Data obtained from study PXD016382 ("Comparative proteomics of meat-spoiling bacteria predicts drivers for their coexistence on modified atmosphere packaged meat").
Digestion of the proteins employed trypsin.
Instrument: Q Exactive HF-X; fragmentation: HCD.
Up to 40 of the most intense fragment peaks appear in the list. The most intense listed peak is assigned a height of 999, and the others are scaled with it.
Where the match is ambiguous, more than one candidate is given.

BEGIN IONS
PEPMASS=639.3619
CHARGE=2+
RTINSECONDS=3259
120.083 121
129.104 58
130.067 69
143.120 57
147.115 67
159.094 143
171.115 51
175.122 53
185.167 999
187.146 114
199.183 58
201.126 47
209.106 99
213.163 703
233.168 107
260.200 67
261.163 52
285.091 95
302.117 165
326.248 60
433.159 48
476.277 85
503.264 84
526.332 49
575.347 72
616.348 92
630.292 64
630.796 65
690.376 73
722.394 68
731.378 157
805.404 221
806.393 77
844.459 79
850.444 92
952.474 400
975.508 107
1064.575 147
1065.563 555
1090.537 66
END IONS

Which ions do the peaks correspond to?
120.083 = imm(F), 129.104 = y1-H2O, 147.115 = y1, 185.167 = a2, 213.163 = b2, 233.168 = int(IF-CO), 260.200 = y2, 261.163 = int(IF), 326.248 = b3, 476.277 = y4, 575.347 = y5, 690.376 = y6, 805.404 = y7, 952.474 = y8, 1065.563 = y9

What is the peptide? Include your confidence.
VIIFDDVSEIK (very likely); VILFDDVSEIK (long shot)
Leucine and isoleucine cannot be told apart here.

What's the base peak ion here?
Ion a2 is the peak at m/z 185.167: the first 2 residues (VI), charge 1+, minus CO.

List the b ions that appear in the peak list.
b2 and b3.